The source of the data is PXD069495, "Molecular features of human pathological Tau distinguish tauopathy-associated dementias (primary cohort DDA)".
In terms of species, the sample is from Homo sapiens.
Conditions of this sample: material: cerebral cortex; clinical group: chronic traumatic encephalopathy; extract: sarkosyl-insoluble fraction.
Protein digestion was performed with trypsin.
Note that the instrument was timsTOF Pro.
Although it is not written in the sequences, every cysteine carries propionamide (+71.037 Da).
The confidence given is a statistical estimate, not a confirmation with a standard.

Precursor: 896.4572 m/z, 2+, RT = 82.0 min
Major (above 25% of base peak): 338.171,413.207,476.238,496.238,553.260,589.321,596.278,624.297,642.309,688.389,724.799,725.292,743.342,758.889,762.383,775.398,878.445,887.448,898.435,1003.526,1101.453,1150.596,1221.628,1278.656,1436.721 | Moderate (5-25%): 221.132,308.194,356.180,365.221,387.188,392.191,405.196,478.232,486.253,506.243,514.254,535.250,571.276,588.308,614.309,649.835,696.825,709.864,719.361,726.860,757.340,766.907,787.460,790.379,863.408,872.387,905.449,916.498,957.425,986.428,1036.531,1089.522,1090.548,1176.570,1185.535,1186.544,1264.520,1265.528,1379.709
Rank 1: [Formyl]-DVLGTGAFSEVILAEDK
Confidence: likely
Competing matches: none
Peaks accounted for:
m/z 1003.526: y(9)+
m/z 642.309: b(7)+
m/z 1278.656: y(12)+
m/z 1150.596: y(10)+
m/z 624.297: b(7)-H2O+
m/z 338.171: b(3)-H2O+
m/z 413.207: b(4)+
m/z 887.448: parent-H2O++
m/z 496.238: b(5)-H2O+
m/z 688.389: y(6)+
m/z 553.260: b(6)-H2O+
m/z 1221.628: y(11)+
m/z 1436.721: y(14)+
m/z 775.398: y(15)++
m/z 356.180: b(3)+
m/z 1379.709: y(13)+
m/z 787.460: y(7)+
m/z 916.498: y(8)+
m/z 709.864: y(14)-H2O++
m/z 514.254: b(5)+
m/z 486.253: a(5)+
m/z 614.309: a(7)+
m/z 766.907: y(15)-NH3++
m/z 571.276: b(6)+